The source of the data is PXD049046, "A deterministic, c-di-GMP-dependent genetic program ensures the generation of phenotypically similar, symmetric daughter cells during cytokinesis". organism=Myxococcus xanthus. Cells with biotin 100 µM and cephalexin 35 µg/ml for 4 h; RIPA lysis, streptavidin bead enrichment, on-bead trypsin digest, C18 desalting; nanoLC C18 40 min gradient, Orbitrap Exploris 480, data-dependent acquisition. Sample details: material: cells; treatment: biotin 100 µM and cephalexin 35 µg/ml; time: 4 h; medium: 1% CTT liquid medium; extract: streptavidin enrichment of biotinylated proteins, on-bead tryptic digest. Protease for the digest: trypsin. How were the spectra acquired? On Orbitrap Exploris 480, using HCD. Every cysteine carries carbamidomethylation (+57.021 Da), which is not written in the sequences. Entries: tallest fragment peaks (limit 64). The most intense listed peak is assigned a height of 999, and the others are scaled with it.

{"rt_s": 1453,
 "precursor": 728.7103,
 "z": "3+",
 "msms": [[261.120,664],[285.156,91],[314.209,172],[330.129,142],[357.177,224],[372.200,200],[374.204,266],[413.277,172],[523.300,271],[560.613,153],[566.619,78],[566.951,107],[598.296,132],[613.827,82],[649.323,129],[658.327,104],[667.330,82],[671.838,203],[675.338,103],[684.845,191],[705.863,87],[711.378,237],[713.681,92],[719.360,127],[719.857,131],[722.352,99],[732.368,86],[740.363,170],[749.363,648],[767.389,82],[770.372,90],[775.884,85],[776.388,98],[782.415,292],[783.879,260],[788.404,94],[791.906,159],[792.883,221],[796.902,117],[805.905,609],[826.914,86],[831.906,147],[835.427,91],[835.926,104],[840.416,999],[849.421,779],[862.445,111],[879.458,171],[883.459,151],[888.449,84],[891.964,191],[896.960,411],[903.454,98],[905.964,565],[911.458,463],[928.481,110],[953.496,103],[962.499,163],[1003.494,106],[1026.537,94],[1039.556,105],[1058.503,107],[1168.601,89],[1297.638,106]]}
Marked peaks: 261.120 [y(2)]; 374.204 [y(3)]; 372.200 [b(4)]; 598.296 [b(6)]; 711.378 [b(7)]; 782.415 [b(8)]; 911.458 [b(9)]; 1039.556 [b(10)]; 1168.601 [b(11)]; 1297.638 [b(12)]; 649.323 [b(12)²⁺]; 684.845 [b(13)²⁺]; 749.363 [b(14)²⁺]; 805.905 [b(15)²⁺]; 849.421 [b(16)²⁺]; 905.964 [b(17)²⁺]; 962.499 [b(18)²⁺]; 1026.537 [b(19)²⁺]; 357.177 [y(3)-NH3]; 740.363 [b(14)-H2O²⁺]; 796.902 [b(15)-H2O²⁺]; 840.416 [b(16)-H2O²⁺]; 896.960 [b(17)-H2O²⁺]; 953.496 [b(18)-H2O²⁺]; 883.459 [a(9)]; 314.209 [internal ISI]; 330.129 [internal EEA]
Proposed peptide: TGGRPELAEKEEAEISILQN, 99%
Modifications: none
Chemical formula: C92H154N26O35
Share of listed intensity explained: 64%
Bond coverage: 15 of 19
Order not shown by the fragments: T1-R4, P5-E6